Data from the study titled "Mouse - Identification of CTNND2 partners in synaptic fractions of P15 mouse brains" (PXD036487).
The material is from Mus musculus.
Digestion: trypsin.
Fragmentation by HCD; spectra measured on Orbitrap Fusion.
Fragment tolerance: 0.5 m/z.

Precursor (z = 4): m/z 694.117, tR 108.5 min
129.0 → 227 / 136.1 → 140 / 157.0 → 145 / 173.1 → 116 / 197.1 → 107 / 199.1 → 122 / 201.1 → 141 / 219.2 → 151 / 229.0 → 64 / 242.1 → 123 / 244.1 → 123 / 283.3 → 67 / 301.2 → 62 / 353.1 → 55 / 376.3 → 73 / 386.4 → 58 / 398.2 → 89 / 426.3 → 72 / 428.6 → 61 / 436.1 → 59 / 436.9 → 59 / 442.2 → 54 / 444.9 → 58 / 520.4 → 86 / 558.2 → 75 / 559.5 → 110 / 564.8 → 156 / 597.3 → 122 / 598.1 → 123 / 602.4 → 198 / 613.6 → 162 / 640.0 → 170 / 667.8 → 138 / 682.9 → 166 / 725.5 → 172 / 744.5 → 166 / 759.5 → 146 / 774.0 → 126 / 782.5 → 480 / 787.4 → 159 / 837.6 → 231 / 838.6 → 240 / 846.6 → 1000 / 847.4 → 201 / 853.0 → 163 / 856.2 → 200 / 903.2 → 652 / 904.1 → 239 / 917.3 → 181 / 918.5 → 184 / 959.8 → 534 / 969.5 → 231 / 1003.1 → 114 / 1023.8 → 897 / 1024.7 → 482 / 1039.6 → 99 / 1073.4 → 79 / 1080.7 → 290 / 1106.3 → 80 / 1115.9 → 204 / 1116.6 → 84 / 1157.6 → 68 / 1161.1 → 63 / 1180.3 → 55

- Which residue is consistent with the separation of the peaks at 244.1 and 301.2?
  Gap: 57.1 | Match: glycine (G) | Residue mass: 57.0

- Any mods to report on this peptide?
  No, none to report.

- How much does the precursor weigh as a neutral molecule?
  2772.439 Da. Working: subtract the proton mass 1.00728 from the m/z, then multiply by 4.

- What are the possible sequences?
  AGDGNEAIGALIQNYIREIEELRTK
P(correct): 0.99

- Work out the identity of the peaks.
  y(7)^2 at 444.9, y(11)^2 at 725.5, y(12)^2 at 782.5, y(13)^2 at 846.6, y(13)^3 at 564.8, y(14)^2 at 903.2, y(14)^3 at 602.4, y(15)^2 at 959.8, y(15)^3 at 640.0, y(17)^2 at 1023.8, y(17)^3 at 682.9, y(19)^2 at 1115.9, y(20)^2 at 1180.3, y(20)^3 at 787.4, b(2) at 129.0, b(3) at 244.1, b(4) at 301.2, b(10) at 856.2, b(10)^2 at 428.6, b(11) at 969.5, b(15)^2 at 744.5, b(7)-NH3 at 598.1, Imm-Y at 136.1

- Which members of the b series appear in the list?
  b2, b3, b4, b10, b11 and b15.

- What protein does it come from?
  Kinesin-like protein KIF21B (Kif21b, Q9QXL1), residues 468 to 492.

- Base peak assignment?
  m/z 846.6 = y(13)^2; the last 13 residues (QNYIREIEELRTK), charge 2+.

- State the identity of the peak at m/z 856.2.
  Ion b(10) is the peak at m/z 856.2: the first 10 residues (AGDGNEAIGA), charge 1+.